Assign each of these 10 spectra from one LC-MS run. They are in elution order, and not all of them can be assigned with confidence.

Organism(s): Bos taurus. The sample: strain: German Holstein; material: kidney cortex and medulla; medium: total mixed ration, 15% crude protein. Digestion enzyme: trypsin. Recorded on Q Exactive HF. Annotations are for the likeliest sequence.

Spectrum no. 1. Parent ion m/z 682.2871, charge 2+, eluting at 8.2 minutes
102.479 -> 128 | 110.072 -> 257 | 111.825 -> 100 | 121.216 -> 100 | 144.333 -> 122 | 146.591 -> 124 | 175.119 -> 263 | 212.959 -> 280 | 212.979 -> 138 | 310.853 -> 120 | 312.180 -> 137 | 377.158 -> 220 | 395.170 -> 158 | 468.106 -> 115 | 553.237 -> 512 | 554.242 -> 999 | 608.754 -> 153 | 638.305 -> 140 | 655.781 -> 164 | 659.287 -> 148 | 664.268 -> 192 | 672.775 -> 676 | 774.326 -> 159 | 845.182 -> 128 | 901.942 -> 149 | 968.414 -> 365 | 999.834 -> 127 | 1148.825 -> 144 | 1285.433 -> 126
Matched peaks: 553.24 is y(9)^2; 968.41 is y(8); 175.12 is y(1); 110.07 is imm(H); 377.16 is b(3)-18; 774.33 is y(6); 395.17 is b(3); 608.75 is y(10)-17^2; 312.18 is y(2)
Proposed peptides: {"EQHGHDESMHR as its M+1 isotope": 0.99}
Calculated mass: 1361.5531 Da; Share of listed intensity explained: 35%; Species: Bos taurus; Residues the ladder does not order: E1-Q2, G4-H5, D6-M9

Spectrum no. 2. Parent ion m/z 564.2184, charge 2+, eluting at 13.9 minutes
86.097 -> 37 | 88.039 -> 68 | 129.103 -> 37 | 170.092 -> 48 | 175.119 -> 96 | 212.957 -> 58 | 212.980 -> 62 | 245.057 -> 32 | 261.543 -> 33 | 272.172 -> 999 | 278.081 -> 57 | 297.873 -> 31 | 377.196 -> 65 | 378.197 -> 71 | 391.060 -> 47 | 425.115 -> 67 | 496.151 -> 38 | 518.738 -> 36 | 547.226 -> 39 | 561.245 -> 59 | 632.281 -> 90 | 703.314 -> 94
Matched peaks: 272.17 is y(2); 175.12 is y(1); 703.31 is y(6); 632.28 is y(5); 88.04 is imm(D); 425.12 is b(3); 561.25 is y(4); 278.08 is b(2); 496.15 is b(4)
Proposed peptides: {"NM[Dioxidation]M[Oxidation]AAC[Propionamide]DPR": 0.85, "something unlisted": 0.15}
Calculated mass: 1126.4206 Da; Share of listed intensity explained: 72%; Residues the ladder does not order: N1-M2, C6-D7

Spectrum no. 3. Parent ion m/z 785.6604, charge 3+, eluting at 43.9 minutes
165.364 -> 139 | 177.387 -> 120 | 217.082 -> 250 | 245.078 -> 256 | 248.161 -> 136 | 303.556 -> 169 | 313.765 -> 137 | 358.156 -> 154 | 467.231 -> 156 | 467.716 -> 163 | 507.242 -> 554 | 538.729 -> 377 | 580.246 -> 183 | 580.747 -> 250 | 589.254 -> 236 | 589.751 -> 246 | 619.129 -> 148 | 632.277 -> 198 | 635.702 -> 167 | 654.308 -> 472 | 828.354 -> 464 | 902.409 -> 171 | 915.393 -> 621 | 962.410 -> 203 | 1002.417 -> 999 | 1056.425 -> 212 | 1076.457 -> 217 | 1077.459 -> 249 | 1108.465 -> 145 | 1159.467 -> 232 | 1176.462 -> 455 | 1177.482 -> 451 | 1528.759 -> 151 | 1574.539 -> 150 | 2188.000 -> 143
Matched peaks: 1002.42 is y(9); 915.39 is y(8); 507.24 is y(5); 654.31 is y(6); 828.35 is y(7); 1176.46 is y(10); 538.73 is b(9)^2; 245.08 is b(2); 217.08 is a(2); 580.75 is b(10)-18^2 M+1; 1077.46 is b(9) M+1; 589.75 is b(10)^2 M+1; 589.25 is b(10)^2; 1076.46 is b(9); 962.41 is b(8); 632.28 is b(5); 580.25 is b(10)-18^2; 358.16 is b(3); 248.16 is y(2)
Proposed peptides: {"DELHHSGWNTC[Propionamide]SSC[Propionamide]FGDSTK as its M+2 isotope": 0.99}
Calculated mass: 2351.9535 Da; Share of listed intensity explained: 70%; Species: Bos taurus; Residues the ladder does not order: D1-E2, S6-W8, G16-S18, T19-K20

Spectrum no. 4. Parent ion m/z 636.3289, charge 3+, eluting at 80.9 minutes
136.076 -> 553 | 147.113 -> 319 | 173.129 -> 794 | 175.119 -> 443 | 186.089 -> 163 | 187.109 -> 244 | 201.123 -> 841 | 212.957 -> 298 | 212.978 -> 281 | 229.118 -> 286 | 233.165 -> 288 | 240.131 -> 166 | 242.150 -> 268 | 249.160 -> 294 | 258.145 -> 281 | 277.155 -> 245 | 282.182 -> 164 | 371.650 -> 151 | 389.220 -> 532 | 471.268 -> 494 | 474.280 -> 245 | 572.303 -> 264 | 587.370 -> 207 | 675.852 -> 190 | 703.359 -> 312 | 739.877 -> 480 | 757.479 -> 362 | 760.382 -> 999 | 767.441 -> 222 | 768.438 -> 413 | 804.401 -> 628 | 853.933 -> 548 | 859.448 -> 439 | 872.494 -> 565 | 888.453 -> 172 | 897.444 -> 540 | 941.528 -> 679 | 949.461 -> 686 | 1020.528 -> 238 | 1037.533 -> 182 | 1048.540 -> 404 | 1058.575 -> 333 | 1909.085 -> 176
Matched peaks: 760.38 is y(7); 201.12 is b(2); 173.13 is a(2); 949.46 is b(10); 804.40 is y(16)^2; 853.93 is y(17)^2; 897.44 is y(18)^2; 739.88 is y(15)^2; 859.45 is y(8); 147.11 is y(1); 703.36 is y(6); 229.12 is int(VE); 258.15 is y(2)-18; 242.15 is int(LQ); 187.11 is int(SV); 282.18 is b(3)-18
Proposed peptides: {"LSVEEAVAAGVVGGELQEK with a sodium ion in place of a proton (+21.982 Da); the site is not settled": 0.90}
Species: Bos taurus

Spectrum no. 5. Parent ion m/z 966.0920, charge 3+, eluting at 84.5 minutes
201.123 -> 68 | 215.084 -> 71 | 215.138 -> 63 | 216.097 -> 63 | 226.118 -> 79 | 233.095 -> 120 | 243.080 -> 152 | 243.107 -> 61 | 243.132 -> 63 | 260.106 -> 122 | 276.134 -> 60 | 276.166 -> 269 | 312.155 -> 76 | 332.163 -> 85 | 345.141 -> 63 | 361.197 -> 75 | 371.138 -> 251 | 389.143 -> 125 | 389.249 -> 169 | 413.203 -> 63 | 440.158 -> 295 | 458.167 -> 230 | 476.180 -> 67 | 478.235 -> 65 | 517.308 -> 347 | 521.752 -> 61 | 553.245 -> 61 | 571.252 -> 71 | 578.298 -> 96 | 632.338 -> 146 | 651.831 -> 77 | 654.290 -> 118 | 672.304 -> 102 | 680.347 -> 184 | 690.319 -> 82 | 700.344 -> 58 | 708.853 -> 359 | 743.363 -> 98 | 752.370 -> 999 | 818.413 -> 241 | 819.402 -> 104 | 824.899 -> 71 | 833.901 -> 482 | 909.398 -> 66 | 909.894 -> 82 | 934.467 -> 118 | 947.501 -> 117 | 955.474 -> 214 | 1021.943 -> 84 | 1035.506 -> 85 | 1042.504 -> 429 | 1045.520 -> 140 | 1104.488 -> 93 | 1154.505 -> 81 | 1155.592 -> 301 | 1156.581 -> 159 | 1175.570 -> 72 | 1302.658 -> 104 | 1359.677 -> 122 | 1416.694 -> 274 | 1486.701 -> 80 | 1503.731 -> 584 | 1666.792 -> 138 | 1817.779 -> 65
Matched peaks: 752.37 is y(13)^2; 1503.73 is y(13); 833.90 is y(14)^2; 1042.50 is y(8); 708.85 is y(12)^2; 517.31 is y(4); 1155.59 is y(9); 1416.69 is y(12); 276.17 is y(2); 371.14 is b(3)-18; 818.41 is y(6); 458.17 is b(4)-18; 955.47 is y(7); 680.35 is y(11)^2; 389.25 is y(3); 243.08 is b(2)-18; 632.34 is y(5); 1666.79 is y(14); 1359.68 is y(11); 260.11 is int(MQ); 233.10 is a(2); 1302.66 is y(10); 672.30 is b(6)-18; 743.36 is y(13)-18^2; 578.30 is y(9)^2; 1021.94 is y(17)-17^2; 909.89 is y(15)^2 M+1; 1154.51 is y(19)^2; 1486.70 is y(13)-17; 651.83 is y(10)^2; 824.90 is y(14)-18^2; 571.25 is b(5)-18; 201.12 is int(SL); 476.18 is b(4); 909.40 is y(15)^2; 1817.78 is y(15); 478.24 is y(7)^2; 215.14 is int(LT); 216.10 is int(QS); 243.11 is int(QN); 521.75 is y(8)^2; 276.13 is int(FQ); 700.34 is y(12)-17^2
Proposed peptides: {"EMQSLTFQNC[Trioxidation]YSGGFLSHWDQLTR": 0.90}
Calculated mass: 2895.2592 Da; Share of listed intensity explained: 78%; Residues the ladder does not order: E1-S4, T6-N9, T23-R24

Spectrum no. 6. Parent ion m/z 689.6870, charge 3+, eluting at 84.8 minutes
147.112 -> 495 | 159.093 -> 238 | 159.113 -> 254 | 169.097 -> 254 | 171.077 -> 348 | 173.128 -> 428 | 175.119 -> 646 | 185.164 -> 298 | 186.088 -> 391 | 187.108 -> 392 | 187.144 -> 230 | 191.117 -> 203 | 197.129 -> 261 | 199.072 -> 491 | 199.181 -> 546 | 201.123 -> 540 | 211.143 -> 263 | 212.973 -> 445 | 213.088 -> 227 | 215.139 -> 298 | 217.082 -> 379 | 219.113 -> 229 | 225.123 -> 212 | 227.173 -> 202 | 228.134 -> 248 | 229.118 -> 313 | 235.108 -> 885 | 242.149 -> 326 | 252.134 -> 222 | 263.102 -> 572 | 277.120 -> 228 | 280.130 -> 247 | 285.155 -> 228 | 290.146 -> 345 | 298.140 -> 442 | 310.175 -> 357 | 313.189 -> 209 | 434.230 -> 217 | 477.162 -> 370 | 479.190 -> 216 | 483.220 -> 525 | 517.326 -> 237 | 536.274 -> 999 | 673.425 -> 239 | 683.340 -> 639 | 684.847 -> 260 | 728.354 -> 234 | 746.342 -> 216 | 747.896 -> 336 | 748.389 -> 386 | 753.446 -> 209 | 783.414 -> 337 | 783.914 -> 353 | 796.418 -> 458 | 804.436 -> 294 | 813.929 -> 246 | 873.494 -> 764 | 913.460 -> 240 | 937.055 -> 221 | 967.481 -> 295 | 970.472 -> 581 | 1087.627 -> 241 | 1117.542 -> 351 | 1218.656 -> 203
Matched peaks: 873.49 is y(8); 683.34 is parent-18^3; 483.22 is b(5)-18; 147.11 is y(1); 199.07 is b(2)-18; 298.14 is b(3)-18; 217.08 is b(2); 783.91 is y(14)^2 M+1; 290.15 is int(AAF); 783.41 is y(14)^2; 747.90 is y(13)^2; 1087.63 is y(10); 673.43 is y(6); 517.33 is y(4); 285.16 is int(VNA); 1218.66 is y(11)
Proposed peptides: {"ESVNAAFEMTLAEGVKLEK as its M+1 isotope": 0.99}
Calculated mass: 2065.0402 Da; Share of listed intensity explained: 28%; Residues the ladder does not order: E1-S2, V3-A5, F7-E8, T10-L11, A12-E13, G14-V15, K16-E18

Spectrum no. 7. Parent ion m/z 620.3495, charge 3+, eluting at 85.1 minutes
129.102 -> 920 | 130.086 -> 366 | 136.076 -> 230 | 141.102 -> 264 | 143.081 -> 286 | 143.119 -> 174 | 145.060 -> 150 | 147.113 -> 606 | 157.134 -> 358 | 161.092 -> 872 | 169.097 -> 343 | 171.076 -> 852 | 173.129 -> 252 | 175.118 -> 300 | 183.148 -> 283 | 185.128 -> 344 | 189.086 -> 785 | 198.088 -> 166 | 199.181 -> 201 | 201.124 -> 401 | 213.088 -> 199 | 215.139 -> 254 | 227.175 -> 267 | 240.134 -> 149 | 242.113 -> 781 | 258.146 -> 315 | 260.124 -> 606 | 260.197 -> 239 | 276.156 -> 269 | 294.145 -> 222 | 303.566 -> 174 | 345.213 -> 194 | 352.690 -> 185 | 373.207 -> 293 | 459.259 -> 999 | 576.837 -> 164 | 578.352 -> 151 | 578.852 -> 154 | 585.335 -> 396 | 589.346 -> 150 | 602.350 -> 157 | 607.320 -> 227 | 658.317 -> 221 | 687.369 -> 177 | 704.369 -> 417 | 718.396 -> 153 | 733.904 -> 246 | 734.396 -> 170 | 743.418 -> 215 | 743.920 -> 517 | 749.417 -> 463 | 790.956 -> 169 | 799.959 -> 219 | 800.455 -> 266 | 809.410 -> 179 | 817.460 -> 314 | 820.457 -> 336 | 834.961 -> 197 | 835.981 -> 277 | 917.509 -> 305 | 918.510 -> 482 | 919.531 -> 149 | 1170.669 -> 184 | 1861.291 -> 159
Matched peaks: 129.10 is y(1)-18; 161.09 is a(2); 171.08 is b(2)-18; 189.09 is b(2); 242.11 is b(3)-18; 147.11 is y(1); 260.12 is b(3); 743.92 is y(13)^2; 130.09 is y(1)-17; 258.15 is y(2)-18; 817.46 is y(7); 373.21 is b(4); 835.98 is y(15)^2; 276.16 is y(2); 800.46 is y(14)^2; 733.90 is b(14)-18^2; 345.21 is a(4); 687.37 is y(12)^2; 734.40 is b(14)-17^2; 718.40 is y(6); 589.35 is y(5)
Proposed peptides: {"TSAILSDP[Oxidation]LKVELTVEK": 0.30, "something unlisted": 0.70}

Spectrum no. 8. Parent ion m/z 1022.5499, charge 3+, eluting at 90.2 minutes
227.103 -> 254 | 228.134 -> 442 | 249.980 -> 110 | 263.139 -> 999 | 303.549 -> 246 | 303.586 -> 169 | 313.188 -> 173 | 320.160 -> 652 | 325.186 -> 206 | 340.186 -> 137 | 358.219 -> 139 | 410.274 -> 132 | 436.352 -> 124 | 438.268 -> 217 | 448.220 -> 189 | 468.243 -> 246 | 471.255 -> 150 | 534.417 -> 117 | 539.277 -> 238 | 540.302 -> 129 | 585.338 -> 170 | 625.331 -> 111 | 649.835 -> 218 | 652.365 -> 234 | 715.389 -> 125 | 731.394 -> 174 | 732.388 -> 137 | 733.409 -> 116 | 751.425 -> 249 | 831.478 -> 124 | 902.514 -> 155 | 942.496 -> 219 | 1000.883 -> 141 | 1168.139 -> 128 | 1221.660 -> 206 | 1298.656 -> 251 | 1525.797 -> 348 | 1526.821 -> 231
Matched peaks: 263.14 is y(2); 320.16 is y(3); 228.13 is b(2); 1525.80 is b(14); 227.10 is int(PE); 468.24 is int(PEIQ); 652.37 is int(PEIQAL); 942.50 is b(9); 438.27 is b(4); 325.19 is b(3); 448.22 is y(4); 313.19 is int(QAL); 585.34 is b(5); 471.26 is int(QTLQ); 340.19 is int(PEI); 410.27 is a(4)
Proposed peptides: {"INPLFTGQALQENVPEIQALVQTLQGPF": 0.90}
Calculated mass: 3064.6233 Da; Share of listed intensity explained: 57%; Species: Bos taurus; Residues the ladder does not order: I1-N2, T6-A9, L10-V14, P15-L24, P27-F28

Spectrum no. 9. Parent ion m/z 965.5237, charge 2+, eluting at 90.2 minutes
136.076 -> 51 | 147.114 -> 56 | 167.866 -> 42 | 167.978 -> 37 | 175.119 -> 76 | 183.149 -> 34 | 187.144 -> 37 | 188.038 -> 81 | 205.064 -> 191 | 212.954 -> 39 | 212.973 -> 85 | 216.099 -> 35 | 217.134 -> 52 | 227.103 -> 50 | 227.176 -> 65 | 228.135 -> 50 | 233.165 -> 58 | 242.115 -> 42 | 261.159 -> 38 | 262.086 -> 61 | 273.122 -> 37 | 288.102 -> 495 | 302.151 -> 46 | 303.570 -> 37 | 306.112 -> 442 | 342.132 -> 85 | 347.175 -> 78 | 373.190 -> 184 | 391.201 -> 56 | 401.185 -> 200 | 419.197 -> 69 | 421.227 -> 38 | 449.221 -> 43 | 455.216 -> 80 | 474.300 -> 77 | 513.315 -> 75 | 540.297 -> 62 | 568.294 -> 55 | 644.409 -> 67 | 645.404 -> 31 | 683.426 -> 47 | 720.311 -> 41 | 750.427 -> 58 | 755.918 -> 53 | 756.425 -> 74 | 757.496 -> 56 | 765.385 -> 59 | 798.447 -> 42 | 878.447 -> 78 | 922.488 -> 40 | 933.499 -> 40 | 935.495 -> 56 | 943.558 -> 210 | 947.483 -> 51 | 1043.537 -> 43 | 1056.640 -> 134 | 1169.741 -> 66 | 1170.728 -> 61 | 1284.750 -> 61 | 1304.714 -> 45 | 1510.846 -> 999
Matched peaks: 1510.85 is y(14); 288.10 is b(3)-18; 306.11 is b(3); 943.56 is y(9); 401.19 is b(4)-18; 205.06 is b(2); 1056.64 is y(10); 342.13 is int(PED); 455.22 is int(IPED); 474.30 is y(4); 175.12 is y(1); 419.20 is b(4); 644.41 is y(6); 227.18 is int(IL); 1284.75 is y(12); 757.50 is y(7); 391.20 is a(4); 568.29 is int(PEDIL); 227.10 is int(PE); 242.12 is b(3)-64; 922.49 is b(9)-64
Proposed peptides: {"GM[Oxidation]TIPEDILGEIAVSIVR as its M+1 isotope": 0.99}
Calculated mass: 1928.0289 Da; Share of listed intensity explained: 62%; Species: Bos taurus; Residues the ladder does not order: G1-M2, P5-E6, D7-I8, G10-E11, A13-V14, S15-V17

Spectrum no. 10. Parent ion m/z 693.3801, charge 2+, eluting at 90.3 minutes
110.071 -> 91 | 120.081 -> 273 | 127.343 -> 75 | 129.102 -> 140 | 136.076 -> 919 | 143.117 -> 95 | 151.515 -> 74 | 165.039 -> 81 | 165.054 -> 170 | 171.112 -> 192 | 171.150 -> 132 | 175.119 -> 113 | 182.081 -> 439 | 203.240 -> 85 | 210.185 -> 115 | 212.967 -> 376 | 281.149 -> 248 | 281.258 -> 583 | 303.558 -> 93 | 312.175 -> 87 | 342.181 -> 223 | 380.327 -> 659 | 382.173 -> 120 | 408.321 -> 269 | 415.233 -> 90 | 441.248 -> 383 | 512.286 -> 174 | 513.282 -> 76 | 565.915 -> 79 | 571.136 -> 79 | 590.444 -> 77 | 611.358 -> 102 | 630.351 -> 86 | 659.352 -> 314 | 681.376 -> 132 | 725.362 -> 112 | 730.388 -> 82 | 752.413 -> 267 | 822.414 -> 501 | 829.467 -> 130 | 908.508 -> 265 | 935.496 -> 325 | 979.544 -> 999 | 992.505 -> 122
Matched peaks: 136.08 is imm(Y); 182.08 is y(1); 441.25 is int(PPFV); 659.35 is int(PPFVAF); 120.08 is imm(F); 281.15 is y(2); 342.18 is int(PPF); 171.11 is b(2); 512.29 is b(5); 382.17 is int(AFY); 725.36 is int(PFVAFY); 611.36 is b(6); 143.12 is a(2); 415.23 is int(PFVA)
Proposed peptides: {"VAPPFVAFYLVY": 0.98}
Calculated mass: 1384.7431 Da; Share of listed intensity explained: 37%; Residues the ladder does not order: V1-A2, P3-F5, A7-L10